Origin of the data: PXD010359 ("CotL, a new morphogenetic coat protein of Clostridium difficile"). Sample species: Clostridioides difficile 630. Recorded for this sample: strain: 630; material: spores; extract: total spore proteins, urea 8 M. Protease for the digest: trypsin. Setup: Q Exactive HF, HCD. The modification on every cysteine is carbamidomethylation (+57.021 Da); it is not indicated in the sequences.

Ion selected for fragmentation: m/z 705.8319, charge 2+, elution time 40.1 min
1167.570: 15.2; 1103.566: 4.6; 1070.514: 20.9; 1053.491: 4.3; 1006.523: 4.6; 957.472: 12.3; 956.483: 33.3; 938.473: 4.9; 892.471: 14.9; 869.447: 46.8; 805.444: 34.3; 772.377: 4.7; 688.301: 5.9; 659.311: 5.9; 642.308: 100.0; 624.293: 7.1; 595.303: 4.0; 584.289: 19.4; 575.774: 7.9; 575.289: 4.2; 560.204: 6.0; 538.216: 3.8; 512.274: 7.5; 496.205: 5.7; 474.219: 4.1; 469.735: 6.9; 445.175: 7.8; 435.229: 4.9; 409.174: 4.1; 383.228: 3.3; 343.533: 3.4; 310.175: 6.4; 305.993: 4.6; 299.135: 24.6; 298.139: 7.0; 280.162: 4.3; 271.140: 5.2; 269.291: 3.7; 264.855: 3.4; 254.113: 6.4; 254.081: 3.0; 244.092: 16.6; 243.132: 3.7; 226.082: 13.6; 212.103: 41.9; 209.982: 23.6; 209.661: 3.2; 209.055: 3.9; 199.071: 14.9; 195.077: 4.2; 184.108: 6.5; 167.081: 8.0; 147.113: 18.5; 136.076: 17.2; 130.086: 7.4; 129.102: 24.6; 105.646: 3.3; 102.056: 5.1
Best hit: ENPNSPLM(+15.99)TTYK
Match confidence: confident
Modifications: oxidation on M8; Calculated monoisotopic mass: 1409.6497 Da; Mass error: -0.3 ppm; Bonds covered: 9 of 11; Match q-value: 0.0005; Protein match: (R)-2-hydroxy-4-methylpentanoate CoA-transferase (hadA, Q5U921); Position in protein: 228-239; Species: Clostridioides difficile; Order not fixed by the main ion series: E1-N2
Annotated peaks: 869.447 is y7; 805.444 is y7-CH4SO; 956.483 is y8; 299.135 is int(PNS); 129.102 is y1-H2O; 1070.514 is y9; 584.289 is y10(2+); 147.113 is y1; 136.076 is Y immonium; 244.092 is b2; 1167.570 is y10; 226.082 is b2-H2O; 575.774 is y10-NH3(2+); 512.274 is y4; 130.086 is y1-NH3; 469.735 is y8-H2O(2+); 310.175 is y2; 659.311 is y5; 102.056 is a1; 435.229 is y7(2+); 938.473 is y8-H2O; 772.377 is y6; 1006.523 is y9-CH4SO; 1103.566 is y10-CH4SO; 1053.491 is y9-NH3; 575.289 is y10-H2O(2+)